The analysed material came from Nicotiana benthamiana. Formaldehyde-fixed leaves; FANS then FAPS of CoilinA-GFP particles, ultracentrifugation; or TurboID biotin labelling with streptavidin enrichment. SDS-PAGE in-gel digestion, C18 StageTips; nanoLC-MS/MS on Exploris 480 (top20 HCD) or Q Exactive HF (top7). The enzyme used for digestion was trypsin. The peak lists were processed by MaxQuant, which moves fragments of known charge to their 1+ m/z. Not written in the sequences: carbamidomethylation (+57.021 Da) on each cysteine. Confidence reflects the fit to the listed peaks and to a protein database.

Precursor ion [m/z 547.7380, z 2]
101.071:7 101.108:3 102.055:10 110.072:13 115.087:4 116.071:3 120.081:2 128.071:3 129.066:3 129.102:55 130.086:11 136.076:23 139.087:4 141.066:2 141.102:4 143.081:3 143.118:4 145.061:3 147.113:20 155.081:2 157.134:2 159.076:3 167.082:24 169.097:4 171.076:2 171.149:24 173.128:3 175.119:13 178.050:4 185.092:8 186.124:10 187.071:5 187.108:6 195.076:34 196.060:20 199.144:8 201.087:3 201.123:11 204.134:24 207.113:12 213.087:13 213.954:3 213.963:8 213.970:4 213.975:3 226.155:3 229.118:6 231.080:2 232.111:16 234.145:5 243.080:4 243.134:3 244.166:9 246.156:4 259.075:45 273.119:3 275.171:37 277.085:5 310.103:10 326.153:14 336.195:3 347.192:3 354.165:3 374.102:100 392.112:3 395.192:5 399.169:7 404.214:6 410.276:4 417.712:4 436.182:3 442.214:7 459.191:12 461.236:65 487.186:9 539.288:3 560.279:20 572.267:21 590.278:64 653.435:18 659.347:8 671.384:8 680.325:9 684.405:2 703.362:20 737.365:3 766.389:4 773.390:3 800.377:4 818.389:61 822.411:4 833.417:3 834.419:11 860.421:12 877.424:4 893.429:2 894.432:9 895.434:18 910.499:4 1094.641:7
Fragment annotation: 147.113 -> y1+ +K, 204.134 -> y2+ +G, 275.171 -> y3+ +A, 404.214 -> y4+ +E, 461.236 -> y5+ +G, 590.278 -> y6+ +E, 703.362 -> y7+ +L, 818.389 -> y8+ +D, 277.085 -> b2+ +EM(+15.99), 392.112 -> b3+ +D, 129.102 -> y1-H2O+, 130.086 -> y1-NH3+, 186.124 -> y2-H2O+, 187.108 -> y2-NH3+, 572.267 -> y6-H2O+, 800.377 -> y8-H2O+, 213.087 -> b2-CH4SO+, 259.075 -> b2-H2O+, 374.102 -> b3-H2O+, 487.186 -> b4-H2O+, 102.055 -> a1+, 101.071 -> internal AG-CO, 129.066 -> internal AG, 159.076 -> internal EG-CO, 187.071 -> internal EG, 201.087 -> internal EA, 201.123 -> internal DL-CO, 229.118 -> internal DL, 243.134 -> internal LE, 101.108 -> imm K
What it could be:
1) EM(+15.99)DLEGEAGK (0.99)
PTMs: oxidation on M2
Calculated monoisotopic mass: 1093.4598 Da
Precursor mass error: +1.5 ppm
Bonds covered: 8 of 9
Source protein: ABC transporter F family member 3 (LOC104211385, A0A1U7V8Z0)
Location: 278-287
Observed mass: 1093.461 Da